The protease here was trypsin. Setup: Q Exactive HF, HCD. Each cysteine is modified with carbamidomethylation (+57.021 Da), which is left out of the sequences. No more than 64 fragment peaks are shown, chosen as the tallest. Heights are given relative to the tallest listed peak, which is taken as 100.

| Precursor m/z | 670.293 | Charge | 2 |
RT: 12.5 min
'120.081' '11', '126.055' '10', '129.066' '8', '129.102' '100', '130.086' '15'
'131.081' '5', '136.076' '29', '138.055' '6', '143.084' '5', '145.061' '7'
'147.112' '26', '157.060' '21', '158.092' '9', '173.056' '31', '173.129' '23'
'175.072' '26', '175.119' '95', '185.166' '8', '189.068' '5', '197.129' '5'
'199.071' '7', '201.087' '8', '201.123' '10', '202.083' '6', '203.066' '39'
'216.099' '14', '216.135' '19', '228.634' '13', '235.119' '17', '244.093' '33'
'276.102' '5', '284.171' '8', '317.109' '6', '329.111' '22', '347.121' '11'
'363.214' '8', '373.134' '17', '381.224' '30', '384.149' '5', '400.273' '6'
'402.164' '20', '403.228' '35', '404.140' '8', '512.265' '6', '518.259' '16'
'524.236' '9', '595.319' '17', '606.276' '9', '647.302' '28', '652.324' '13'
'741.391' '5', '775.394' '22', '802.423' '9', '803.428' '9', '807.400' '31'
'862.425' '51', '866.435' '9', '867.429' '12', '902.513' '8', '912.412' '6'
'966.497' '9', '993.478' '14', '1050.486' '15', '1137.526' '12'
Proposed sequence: SDSGMSKEDIDR, probability 99%
Molecular formula: C51H86N16O24S | Calculated mass: 1338.5722 Da | Intensity explained: 36% | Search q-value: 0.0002 | Observed mass: 1338.571 Da
Fragment assignments: 175.119 is y1 | 403.228 is y3 | 518.259 is y4 | 647.302 is y5 | 775.394 is y6 | 862.425 is y7 | 993.478 is y8 | 1050.486 is y9 | 1137.526 is y10 | 203.066 is b2 | 347.121 is b4 | 158.092 is y1-NH3 | 329.111 is b4-H2O | 175.072 is a2 | 276.102 is internal SGM